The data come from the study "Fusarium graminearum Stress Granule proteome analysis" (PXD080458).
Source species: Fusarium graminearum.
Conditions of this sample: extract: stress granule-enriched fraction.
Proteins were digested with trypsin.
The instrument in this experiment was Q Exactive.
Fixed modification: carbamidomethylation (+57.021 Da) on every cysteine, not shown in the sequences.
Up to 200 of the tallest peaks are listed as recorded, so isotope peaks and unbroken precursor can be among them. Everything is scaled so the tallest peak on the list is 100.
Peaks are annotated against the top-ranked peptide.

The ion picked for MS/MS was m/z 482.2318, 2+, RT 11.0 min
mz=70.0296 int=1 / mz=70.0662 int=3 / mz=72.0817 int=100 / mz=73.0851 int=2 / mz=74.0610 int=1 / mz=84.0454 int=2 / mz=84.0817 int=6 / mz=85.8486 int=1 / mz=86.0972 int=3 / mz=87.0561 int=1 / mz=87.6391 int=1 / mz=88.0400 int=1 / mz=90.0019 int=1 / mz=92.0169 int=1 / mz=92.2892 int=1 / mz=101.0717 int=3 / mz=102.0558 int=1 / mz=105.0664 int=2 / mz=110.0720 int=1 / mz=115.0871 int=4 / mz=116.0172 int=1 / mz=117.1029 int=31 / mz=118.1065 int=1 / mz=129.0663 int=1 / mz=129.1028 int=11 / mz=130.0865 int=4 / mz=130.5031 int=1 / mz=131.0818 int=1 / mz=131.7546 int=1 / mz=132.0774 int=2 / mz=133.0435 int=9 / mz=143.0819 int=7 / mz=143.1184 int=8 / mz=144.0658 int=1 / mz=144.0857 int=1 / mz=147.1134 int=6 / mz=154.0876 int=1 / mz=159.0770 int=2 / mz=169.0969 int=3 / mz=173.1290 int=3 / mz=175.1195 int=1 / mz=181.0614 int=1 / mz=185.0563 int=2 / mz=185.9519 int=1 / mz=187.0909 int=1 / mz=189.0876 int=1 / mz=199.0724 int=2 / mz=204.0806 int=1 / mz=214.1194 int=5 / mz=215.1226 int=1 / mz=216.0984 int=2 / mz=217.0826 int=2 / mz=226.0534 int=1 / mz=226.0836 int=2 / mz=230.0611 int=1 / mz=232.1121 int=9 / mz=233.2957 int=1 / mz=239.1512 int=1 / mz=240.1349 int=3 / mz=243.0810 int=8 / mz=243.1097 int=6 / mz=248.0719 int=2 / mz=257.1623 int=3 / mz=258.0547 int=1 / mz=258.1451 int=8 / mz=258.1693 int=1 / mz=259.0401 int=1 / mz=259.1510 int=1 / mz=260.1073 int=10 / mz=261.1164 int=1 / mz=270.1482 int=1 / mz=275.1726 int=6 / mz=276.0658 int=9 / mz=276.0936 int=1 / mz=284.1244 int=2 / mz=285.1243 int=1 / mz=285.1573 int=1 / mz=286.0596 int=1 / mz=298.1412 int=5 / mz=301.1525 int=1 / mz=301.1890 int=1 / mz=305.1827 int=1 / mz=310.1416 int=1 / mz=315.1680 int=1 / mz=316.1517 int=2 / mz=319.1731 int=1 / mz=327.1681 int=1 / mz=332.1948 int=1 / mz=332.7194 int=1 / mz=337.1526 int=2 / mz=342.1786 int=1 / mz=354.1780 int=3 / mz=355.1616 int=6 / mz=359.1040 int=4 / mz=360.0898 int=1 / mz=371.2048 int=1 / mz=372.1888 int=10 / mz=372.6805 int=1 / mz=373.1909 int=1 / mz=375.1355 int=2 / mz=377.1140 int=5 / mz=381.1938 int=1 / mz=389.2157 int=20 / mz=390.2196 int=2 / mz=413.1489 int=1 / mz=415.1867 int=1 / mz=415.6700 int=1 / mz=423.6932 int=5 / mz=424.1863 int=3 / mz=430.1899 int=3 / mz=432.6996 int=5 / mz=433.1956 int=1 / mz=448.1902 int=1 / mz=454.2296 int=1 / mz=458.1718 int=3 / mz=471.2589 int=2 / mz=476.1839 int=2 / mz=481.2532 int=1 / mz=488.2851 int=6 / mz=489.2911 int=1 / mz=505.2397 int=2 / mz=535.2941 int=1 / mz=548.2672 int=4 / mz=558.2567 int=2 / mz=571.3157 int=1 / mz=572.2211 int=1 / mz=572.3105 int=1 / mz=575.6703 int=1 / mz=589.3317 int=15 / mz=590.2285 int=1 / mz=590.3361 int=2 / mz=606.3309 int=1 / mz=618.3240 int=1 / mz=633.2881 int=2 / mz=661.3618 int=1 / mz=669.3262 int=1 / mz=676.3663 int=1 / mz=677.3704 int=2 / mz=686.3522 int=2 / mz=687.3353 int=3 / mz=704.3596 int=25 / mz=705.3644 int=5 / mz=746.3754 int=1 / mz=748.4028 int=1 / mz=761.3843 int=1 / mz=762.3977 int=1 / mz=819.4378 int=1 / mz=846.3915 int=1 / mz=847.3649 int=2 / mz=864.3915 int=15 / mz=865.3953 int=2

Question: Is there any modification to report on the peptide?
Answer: No modification to report.

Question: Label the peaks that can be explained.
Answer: 72.0817 is Imm-V | 704.3596 is y6 | 389.2157 is y3 | 589.3317 is y5 | 864.3915 is y7 | 129.1028 is y1-18 | 260.1073 is b2 | 372.1888 is y3-17 | 276.0658 is CD internal | 133.0435 is Imm-C(cam) | 232.1121 is a2 | 258.1451 is y2-17 | 488.2851 is y4 | 84.0817 is Imm-K-17 | 147.1134 is y1 | 275.1726 is y2 | 243.1097 is NQ internal | 214.1194 is VN internal | 377.1140 is CDT internal | 705.3644 is y6 M+1 | 298.1412 is DTV-18 internal | 423.6932 is y7-18^2+ | 432.6996 is y7^2+ | 359.1040 is CDT-18 internal | 130.0865 is y1-17 | 257.1623 is y2-18 | 458.1718 is b4-18 | 687.3353 is y6-17 | 424.1863 is y7-17^2+ | 101.0717 is Imm-Q | 865.3953 is y7 M+1 | 84.0454 is Imm-Q-17 | 217.0826 is DT internal | 847.3649 is y7-17 | 73.0851 is Imm-V M+1 | 590.3361 is y5 M+1 | 476.1839 is b4 | 375.1355 is b3 | 686.3522 is y6-18 | 471.2589 is y4-17 | 199.0724 is DT-18 internal | 316.1517 is DTV internal | 390.2196 is y3 M+1 | 248.0719 is CD-28 internal | 74.0610 is Imm-T | 373.1909 is y3-17 M+1 | 87.0561 is Imm-N | 342.1786 is VNQ internal | 448.1902 is a4 | 215.1226 is VN internal M+1 | 189.0876 is DT-28 internal | 572.3105 is y5-17 | 315.1680 is TVN internal | 489.2911 is y4 M+1 | 88.0400 is Imm-D | 371.2048 is y3-18 | 259.1510 is y2-17 M+1

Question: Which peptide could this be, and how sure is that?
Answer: VCDTVNQK
Match probability: 0.99

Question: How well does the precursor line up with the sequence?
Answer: Calculation gives m/z 482.2318, hence an error of -0.1 ppm.